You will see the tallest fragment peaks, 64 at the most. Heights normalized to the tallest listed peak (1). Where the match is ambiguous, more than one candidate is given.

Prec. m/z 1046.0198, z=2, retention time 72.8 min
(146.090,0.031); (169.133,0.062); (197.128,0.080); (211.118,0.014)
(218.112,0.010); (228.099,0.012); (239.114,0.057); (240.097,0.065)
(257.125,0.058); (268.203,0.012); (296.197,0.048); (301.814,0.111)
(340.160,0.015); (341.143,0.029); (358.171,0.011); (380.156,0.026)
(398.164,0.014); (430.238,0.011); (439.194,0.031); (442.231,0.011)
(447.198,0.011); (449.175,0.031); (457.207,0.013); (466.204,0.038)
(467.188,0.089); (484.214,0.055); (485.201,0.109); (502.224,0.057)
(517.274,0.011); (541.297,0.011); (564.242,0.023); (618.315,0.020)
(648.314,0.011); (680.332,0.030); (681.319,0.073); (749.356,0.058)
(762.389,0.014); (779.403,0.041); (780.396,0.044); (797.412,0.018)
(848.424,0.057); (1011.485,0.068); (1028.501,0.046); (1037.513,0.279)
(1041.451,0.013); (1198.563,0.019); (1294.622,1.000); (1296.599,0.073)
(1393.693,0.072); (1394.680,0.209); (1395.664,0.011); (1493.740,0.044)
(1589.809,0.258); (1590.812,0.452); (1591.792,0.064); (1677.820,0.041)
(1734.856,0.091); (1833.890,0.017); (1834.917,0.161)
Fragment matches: y4 (430.238), y5 (517.274), y6 (618.315), y7 (749.356), y8 (848.424), y9 (1011.485), y11 (1294.622), y12 (1393.693), y14 (1589.809), y17 (1834.917), b2 (257.125), b3 (358.171), b5 (502.224), b8 (797.412), b2-H2O (239.114), b2-NH3 (240.097), b3-H2O (340.160), b3-NH3 (341.143), b4-NH3 (398.164), b5-H2O (484.214), b5-NH3 (485.201), b7-H2O (680.332), b7-NH3 (681.319), b8-H2O (779.403), b8-NH3 (780.396), precursor-NH3^2 (1037.513), int. PV-CO (169.133), int. PV (197.128), int. PVV (296.197), int. PWY (447.198), y14 13C (1590.812)
Top candidate: QQTGSPVVPWYVMTSGPTR
Certainty: 0.99
Other contenders: none found
Modifications: none
Elemental formula: C93H143N25O28S
Calculated mass: 2090.0255 Da
Backbone bonds with an ion: 11 of 18
Neutral mass: 2090.025 Da
Order not shown by the fragments: G4-S5, P6-V7, P9-W10, G16-R19

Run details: Origin (species): Sordaria macrospora. Conditions of this sample: strain: R19027 (wild type); genotype: wild type; genome: PRJNA391581; material: mycelium; time: 7 days; medium: BMM liquid medium; method: trypsin digestion, pH 8. The protease used was trypsin.